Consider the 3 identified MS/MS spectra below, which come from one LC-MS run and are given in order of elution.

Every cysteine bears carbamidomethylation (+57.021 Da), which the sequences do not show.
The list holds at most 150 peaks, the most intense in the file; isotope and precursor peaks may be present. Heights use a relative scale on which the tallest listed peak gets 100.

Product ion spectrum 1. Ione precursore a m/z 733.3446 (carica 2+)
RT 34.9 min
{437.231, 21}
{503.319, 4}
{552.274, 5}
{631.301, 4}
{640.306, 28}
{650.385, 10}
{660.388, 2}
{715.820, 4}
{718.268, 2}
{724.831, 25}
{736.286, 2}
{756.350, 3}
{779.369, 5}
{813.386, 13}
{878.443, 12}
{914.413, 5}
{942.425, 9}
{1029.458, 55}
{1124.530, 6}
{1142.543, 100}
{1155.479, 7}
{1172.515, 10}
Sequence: WHLSEGGFEEFK - 99%
Molecular formula: C69H92N16O20 | Error: +5.0 ppm | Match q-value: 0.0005 | Order taken from the database: G7-F8, F11-K12
Peak assignments: 552.274 y4, 756.350 y6, 813.386 y7, 942.425 y8, 1029.458 y9, 1142.543 y10, 640.306 y11++, 437.231 b3, 914.413 b8, 1172.515 b10, 1124.530 y10-H2O, 631.301 y11-H2O++, 724.831 precursor-NH3++

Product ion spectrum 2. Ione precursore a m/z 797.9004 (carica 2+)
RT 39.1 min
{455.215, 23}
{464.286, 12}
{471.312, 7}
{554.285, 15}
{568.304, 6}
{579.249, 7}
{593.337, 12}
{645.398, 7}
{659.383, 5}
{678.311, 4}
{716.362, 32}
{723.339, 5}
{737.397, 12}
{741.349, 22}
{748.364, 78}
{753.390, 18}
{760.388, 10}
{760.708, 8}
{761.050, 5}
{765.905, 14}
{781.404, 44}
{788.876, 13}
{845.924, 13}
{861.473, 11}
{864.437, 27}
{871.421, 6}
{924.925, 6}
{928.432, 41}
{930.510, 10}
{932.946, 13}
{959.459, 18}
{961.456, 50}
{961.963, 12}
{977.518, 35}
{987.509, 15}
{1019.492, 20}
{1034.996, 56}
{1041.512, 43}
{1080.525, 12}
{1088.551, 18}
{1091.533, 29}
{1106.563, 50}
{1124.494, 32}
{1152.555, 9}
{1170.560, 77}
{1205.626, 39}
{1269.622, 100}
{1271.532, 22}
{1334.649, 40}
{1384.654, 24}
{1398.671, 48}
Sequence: VPEVELM[+15.9949]GMEGFIK - 98%
Molecular formula: C71H115N15O22S2 | Error: +5.0 ppm | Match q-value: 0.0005 | Order taken from the database: G11-K14
Peak assignments: 464.286 y4, 593.337 y5, 781.404 y7, 928.432 y8, 1041.512 y9, 1170.560 y10, 1269.622 y11, 1398.671 y12, 748.364 y13++, 554.285 b5, 871.421 b8, 864.437 y8-CH4SO, 977.518 y9-CH4SO, 1106.563 y10-CH4SO, 1152.555 y10-H2O, 1205.626 y11-CH4SO, 716.362 y13-CH4SO++, 765.905 precursor-CH4SO++, 788.876 precursor-H2O++, 455.215 int PEVE, 568.304 int PEVEL

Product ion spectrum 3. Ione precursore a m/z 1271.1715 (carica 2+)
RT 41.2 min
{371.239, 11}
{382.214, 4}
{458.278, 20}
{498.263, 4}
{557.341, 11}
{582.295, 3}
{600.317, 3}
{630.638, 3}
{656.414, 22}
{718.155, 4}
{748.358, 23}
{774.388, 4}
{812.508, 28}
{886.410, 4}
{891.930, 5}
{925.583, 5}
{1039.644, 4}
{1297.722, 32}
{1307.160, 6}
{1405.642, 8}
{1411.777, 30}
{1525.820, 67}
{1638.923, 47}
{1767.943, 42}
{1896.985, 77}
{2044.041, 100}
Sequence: AGANALFEELNNGSNNIGVVVSPVR - 90%
Molecular formula: C109H177N33O37 | Error: +11.9 ppm | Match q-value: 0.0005 | Order taken from the database: A1-L6, G13-N15, G18-V19, P23-R25
Peak assignments: 371.239 y3, 458.278 y4, 557.341 y5, 656.414 y6, 812.508 y8, 925.583 y9, 1039.644 y10, 1297.722 y13, 1411.777 y14, 1525.820 y15, 1638.923 y16, 1767.943 y17, 1896.985 y18, 2044.041 y19, 498.263 b6, 774.388 b8, 886.410 b9-NH3

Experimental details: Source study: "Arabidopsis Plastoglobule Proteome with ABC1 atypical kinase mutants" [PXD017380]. The material is from Arabidopsis thaliana. Recorded for this sample: strain: Col-0; time: 2.5 weeks growth; medium: soil, 16 hour photoperiod. Digestion enzyme: trypsin. For these measurements the instrument was Q Exactive.